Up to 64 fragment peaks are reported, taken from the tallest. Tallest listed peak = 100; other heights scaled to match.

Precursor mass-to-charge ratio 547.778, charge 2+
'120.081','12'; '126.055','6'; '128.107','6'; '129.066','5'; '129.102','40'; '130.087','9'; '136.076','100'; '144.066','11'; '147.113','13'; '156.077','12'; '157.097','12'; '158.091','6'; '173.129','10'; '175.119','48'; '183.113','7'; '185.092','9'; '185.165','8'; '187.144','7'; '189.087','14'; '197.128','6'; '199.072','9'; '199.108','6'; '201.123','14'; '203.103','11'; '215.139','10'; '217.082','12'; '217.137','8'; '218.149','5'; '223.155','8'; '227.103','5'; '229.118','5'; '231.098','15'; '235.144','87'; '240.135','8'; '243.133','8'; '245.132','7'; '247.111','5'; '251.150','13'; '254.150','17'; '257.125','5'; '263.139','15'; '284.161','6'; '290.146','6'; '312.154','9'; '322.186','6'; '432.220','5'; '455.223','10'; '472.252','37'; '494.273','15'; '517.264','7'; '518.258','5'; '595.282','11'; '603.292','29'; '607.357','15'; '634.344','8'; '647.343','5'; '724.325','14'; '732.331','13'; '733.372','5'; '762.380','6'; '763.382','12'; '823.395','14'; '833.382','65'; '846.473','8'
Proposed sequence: GTIVEYGAER (confidence 99%)
Modifications: none
Calculated monoisotopic mass: 1093.5404 Da
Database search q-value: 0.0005
Source protein: DnaJ homolog subfamily C member 11 (Dnajc11, Q5U458)
Residues: 332-341
Species: Mus musculus
Peak identities: 175.119 is y1+; 432.220 is y4+; 595.282 is y5+; 724.325 is y6+; 823.395 is y7+; 158.091 is y1-NH3+; 254.150 is b3-H2O+; 136.076 is immonium Y

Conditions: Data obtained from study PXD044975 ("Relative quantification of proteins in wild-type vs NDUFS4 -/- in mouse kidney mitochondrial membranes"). Source organism: Mus musculus. Experimental condition: material: kidney mitochondrial membranes; genotype: Ndufs4 knockout (-/-); health: Leigh syndrome model; time: age 4-5 weeks. The proteins underwent trypsin digestion. Spectra were acquired by HCD fragmentation; the instrument was Q Exactive HF.